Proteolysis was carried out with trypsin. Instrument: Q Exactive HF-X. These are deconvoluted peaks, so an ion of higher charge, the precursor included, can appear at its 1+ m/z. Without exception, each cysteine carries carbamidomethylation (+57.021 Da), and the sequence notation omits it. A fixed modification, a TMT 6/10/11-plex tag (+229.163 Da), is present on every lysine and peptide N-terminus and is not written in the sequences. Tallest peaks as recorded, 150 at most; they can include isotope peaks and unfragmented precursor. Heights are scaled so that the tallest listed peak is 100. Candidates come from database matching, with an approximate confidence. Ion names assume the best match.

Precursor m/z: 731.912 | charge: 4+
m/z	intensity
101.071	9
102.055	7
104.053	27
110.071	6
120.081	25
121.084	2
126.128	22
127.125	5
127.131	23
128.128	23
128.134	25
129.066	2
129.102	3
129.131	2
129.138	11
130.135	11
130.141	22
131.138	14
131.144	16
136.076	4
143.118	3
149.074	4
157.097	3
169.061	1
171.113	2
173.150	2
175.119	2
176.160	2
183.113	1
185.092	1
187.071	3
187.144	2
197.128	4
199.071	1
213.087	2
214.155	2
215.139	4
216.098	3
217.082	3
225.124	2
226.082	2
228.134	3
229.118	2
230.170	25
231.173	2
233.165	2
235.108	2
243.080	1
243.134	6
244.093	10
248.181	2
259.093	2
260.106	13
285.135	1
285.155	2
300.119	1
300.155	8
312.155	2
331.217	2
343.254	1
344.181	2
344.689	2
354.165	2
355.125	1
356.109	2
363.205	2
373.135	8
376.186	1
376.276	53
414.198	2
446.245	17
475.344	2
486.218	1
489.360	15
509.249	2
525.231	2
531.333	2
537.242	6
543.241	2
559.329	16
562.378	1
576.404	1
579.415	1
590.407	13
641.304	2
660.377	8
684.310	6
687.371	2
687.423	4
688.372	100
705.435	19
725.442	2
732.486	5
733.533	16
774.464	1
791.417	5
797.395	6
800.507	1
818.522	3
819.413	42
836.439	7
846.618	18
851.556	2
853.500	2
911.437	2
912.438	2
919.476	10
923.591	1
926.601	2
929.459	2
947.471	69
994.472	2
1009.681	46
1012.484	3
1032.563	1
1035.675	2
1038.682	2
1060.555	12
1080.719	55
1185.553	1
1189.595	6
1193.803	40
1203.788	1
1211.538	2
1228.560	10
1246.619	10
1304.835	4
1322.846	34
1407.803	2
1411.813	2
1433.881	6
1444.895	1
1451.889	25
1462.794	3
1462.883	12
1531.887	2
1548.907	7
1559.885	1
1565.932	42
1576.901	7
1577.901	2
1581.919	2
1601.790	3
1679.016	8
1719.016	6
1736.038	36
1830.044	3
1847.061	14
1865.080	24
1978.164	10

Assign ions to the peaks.
immonium Q 101.071, immonium E 102.055, immonium M 104.053, reporter 126.128, reporter 127.125, reporter 127.131, reporter 128.128, reporter 128.134, reporter 129.131, reporter 129.138, reporter 130.135, reporter 130.141, reporter 131.138, reporter 131.144, immonium Y 136.076, internal GL-CO 143.118, internal EG-H2O 169.061, internal GL 171.113, internal EG 187.071, internal LE-CO 215.139, internal NE-CO 216.098, internal LE-H2O 225.124, internal NE-H2O 226.082, internal LN 228.134, internal DL 229.118, intact tag 230.170, intact tag isotope 231.173, internal AY 235.108, internal LE 243.134, internal NE 244.093, internal EE 259.093, internal MQ 260.106, internal GLN 285.155, internal IEG 300.155, b1 331.217, internal NEE-H2O 355.125, internal NEE 373.135, y1 376.276, internal EGLN 414.198, b2 446.245, internal LNEE 486.218, a3 531.333, b3 559.329, a4 660.377, b4 688.372, y2 733.533, y9-H2O^2+ 774.464, a5 791.417, b5 819.413, y3 846.618, a6 919.476, b6-H2O 929.459, b6 947.471, y4 1009.681, a7 1032.563, b7 1060.555, y5 1080.719, b8 1189.595, y6 1193.803, b9 1246.619, y7-H2O 1304.835, y7 1322.846, y8-H2O 1433.881, y8 1451.889, y9-NH3 1548.907, y9 1565.932, y10 1679.016, y11-NH3 1719.016, y11 1736.038, y12-H2O 1847.061, y12 1865.080, y13 1978.164

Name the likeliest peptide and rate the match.
TDLEMQIEGLNEELAYLKK
Posterior probability: 0.99